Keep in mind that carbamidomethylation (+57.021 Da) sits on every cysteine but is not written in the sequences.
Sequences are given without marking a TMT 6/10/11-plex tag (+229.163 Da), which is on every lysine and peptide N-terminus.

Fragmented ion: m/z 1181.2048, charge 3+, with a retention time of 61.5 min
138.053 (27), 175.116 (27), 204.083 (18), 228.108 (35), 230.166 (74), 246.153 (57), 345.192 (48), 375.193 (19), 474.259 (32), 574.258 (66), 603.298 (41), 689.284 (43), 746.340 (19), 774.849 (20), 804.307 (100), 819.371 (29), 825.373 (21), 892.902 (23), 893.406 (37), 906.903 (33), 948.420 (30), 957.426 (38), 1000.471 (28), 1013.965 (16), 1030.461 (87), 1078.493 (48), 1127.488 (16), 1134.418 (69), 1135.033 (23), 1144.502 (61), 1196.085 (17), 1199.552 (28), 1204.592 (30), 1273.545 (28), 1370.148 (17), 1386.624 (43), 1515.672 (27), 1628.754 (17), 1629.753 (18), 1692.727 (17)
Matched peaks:
175.116 → y1+ +R
246.153 → y2+ +A
375.193 → y3+ +E
474.259 → y4+ +V
603.298 → y5+ +E
819.371 → y7+ +SE
1030.461 → y9+ +PN
1144.502 → y10+ +N
1273.545 → y11+ +E
1386.624 → y12+ +L
1515.672 → y13+ +E
1628.754 → y14+ +I
1204.592 → y19++
345.192 → b1+ +D
574.258 → b3+ +ND
689.284 → b4+ +D
804.307 → b5+ +D
1134.418 → b8+ +QSD
746.340 → b9++ +K
774.849 → b10++ +G
825.373 → b11++ +T
906.903 → b12++ +Y
957.426 → b13++ +T
1013.965 → b14++ +I
1078.493 → b15++ +E
1135.033 → b16++ +L
1199.552 → b17++ +E
1127.488 → y10-NH3+
1196.085 → y19-NH3++
948.420 → b13-H2O++
230.166 → cleaved tag
1629.753 → y14+ isotope
ID: DNDDDQSDKGTYTIELENPNSEEVEAR (confident, 99%)
Elemental formula: C140[13C]8H231N37[15N]2O61 | Error: -12.9 ppm | Share of listed intensity explained: 86% | Cleavages seen: 21 of 26 | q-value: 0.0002 | Organism: Mus musculus | Neutral mass: 3540.593 Da

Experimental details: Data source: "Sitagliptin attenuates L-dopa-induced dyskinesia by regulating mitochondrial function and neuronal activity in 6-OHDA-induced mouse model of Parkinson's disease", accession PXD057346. Material from Mus musculus was analysed. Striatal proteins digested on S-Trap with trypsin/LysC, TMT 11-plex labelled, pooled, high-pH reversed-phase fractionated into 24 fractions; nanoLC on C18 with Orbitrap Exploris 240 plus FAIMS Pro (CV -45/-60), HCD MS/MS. Sample conditions: run type: fraction series; material: striatum; mixed conditions: vehicle + L-dopa and sitagliptin + L-dopa; fraction: fraction 11. Protease: trypsin. These are HCD spectra acquired on Orbitrap Exploris 240.